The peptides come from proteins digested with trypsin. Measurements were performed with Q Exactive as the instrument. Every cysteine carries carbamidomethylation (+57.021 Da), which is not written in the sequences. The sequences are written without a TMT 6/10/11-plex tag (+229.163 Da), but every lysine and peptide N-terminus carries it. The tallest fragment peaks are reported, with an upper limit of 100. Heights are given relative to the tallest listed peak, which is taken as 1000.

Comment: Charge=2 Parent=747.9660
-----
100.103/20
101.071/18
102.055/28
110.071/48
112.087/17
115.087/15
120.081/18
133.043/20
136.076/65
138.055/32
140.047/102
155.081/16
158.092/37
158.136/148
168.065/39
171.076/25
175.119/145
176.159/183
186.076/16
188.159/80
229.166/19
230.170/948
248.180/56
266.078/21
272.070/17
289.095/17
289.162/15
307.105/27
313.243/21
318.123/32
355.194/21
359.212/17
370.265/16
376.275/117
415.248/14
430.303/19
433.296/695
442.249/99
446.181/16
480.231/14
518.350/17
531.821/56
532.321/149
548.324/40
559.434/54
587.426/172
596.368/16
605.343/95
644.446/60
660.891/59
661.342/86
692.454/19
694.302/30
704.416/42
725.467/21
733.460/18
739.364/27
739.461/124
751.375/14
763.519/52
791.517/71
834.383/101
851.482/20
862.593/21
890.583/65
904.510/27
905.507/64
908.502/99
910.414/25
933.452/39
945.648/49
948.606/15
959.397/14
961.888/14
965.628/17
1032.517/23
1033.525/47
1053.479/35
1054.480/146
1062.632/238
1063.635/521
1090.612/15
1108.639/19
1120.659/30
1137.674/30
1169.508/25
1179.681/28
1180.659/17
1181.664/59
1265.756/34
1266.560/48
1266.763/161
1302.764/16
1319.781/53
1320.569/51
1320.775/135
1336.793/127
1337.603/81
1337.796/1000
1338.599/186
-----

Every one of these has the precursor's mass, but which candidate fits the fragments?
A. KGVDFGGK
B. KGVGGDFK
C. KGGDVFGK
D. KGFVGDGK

Choose D, KGFVGDGK.

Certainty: 99%
Ions assigned: 230.170 intact tag | 433.296 y2 | 1062.632 b6 | 587.426 b1 | 376.275 y1 | 908.502 y7 | 605.343 y4 | 791.517 b3 | 890.583 b4 | 644.446 b2 | 531.821 b6²⁺ | 559.434 a1 | 763.519 a3 | 704.416 y5 | 548.324 y3 | 862.593 a4 | 851.482 y6 | 120.081 F immonium